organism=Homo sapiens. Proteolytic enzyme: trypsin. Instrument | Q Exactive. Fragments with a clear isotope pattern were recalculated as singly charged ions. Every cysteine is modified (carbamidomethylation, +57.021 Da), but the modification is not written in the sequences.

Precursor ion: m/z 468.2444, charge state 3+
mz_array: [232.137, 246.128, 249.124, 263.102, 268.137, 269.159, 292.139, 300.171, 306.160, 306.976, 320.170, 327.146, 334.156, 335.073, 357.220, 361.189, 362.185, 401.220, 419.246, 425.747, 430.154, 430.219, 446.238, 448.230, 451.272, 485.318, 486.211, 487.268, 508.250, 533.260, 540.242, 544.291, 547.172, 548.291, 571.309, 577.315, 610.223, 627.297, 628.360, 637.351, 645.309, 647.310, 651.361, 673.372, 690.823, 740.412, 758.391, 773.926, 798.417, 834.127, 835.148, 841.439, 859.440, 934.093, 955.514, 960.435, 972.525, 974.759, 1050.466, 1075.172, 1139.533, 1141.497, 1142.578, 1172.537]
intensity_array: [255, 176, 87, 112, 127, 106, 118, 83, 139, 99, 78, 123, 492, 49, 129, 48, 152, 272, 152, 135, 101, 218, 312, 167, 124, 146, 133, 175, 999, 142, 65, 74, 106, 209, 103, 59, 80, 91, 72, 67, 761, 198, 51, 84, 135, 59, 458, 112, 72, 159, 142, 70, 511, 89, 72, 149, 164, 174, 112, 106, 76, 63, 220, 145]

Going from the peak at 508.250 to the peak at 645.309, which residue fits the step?
A residue mass of 137.059, that of histidine (H), matches the observed gap of 137.059.

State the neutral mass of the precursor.
1401.711 Da [(m/z − 1.00728) × 3].

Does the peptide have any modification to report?
Nope.

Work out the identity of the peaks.
m/z 232.137: y2
m/z 401.220: internal WLT
m/z 430.219: y7^2+
m/z 508.250: y4
m/z 544.291: b4
m/z 627.297: y5-H2O
m/z 645.309: y5
m/z 740.412: b6-H2O
m/z 758.391: y6
m/z 859.440: y7
m/z 972.525: y8

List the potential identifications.
PFWLTLHFEGR (confident, 99%)